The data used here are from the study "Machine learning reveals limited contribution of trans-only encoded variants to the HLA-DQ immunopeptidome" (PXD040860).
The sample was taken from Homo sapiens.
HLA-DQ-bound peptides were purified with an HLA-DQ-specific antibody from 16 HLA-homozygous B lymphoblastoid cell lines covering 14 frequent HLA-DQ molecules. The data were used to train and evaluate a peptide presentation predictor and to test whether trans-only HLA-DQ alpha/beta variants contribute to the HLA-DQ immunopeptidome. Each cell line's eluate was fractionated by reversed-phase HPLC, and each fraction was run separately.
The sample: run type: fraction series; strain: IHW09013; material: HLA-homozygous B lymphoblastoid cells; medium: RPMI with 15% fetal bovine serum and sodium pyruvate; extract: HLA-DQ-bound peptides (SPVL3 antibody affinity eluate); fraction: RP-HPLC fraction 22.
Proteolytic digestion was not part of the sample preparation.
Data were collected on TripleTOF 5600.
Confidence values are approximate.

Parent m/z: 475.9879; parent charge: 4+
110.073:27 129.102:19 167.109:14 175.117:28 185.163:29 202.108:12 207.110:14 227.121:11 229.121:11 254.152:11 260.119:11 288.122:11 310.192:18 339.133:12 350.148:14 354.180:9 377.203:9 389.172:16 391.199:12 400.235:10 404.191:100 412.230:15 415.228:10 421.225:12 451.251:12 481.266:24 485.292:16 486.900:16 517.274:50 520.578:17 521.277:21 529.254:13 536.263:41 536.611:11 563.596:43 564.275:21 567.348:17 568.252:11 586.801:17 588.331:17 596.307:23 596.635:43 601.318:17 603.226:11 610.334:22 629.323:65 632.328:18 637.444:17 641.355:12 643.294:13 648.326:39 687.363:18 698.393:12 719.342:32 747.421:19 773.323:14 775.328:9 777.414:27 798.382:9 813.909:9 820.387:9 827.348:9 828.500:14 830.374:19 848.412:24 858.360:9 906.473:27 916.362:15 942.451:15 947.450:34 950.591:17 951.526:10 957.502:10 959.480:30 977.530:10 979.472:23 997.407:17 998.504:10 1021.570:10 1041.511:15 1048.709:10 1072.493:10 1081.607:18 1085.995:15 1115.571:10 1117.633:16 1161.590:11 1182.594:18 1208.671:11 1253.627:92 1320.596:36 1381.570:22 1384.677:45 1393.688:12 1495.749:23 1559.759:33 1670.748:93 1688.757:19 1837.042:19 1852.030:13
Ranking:
* LVETHM[+15.9949]ARVEAMLNDR | probable
Mods: oxidation on M6
Elemental formula: C78H133N25O26S2
Error: -3.7 ppm
Bonds covered: 12 of 15
From protein: Amyloid-beta precursor protein (APP, P05067)
Species: Homo sapiens
Neutral mass: 1899.922 Da
Labelled peaks:
110.073 imm. H
175.117 y1
185.163 a2
404.191 y3
486.900 y12 3+
517.274 y4
520.578 y13 3+
563.596 y14 3+
596.635 y15 3+
648.326 y5
719.342 y6
798.382 b7
830.374 y7-H2O
848.412 y7
947.450 y8
1182.594 b10
1253.627 b11
1384.677 b12
1495.749 y13-CH4SO
1559.759 y13
1670.748 y14-H2O
1688.757 y14